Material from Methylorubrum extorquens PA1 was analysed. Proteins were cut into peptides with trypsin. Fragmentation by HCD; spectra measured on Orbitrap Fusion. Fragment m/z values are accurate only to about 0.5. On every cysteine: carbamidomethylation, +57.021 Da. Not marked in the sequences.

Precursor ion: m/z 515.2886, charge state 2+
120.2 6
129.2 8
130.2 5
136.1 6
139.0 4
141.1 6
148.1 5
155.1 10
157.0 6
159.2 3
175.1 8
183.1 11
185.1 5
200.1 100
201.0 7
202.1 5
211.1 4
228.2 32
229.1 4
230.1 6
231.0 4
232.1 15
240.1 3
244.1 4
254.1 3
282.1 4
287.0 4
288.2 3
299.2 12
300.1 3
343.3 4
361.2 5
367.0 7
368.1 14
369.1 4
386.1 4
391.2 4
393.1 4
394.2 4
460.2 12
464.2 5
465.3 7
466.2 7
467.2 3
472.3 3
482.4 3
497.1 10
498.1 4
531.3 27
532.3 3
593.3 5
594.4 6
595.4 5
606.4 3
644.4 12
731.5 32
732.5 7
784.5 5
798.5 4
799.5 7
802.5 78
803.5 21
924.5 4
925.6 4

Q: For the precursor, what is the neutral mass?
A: Result 1028.563 Da; calc: (m/z − 1.00728) × 2.

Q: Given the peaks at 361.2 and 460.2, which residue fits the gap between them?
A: The spacing comes out at 99.0. That corresponds to valine (V), residue mass 99.1.

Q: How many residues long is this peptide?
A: The peptide is 10 residues long.

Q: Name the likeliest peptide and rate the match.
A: NIASLAVEGR (99%)

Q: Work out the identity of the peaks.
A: y1 175.1; y2 232.1; y3 361.2; y4 460.2; y5 531.3; y6 644.4; y7 731.5; y8 802.5; b2 228.2; b3 299.2; b8 798.5; y3-H2O 343.3; y8-H2O 784.5; b2-NH3 211.1; b3-NH3 282.1; a2 200.1; y5 iso1 532.3; y7 iso1 732.5; y8 iso1 803.5

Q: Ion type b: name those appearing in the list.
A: b2, b3 and b8.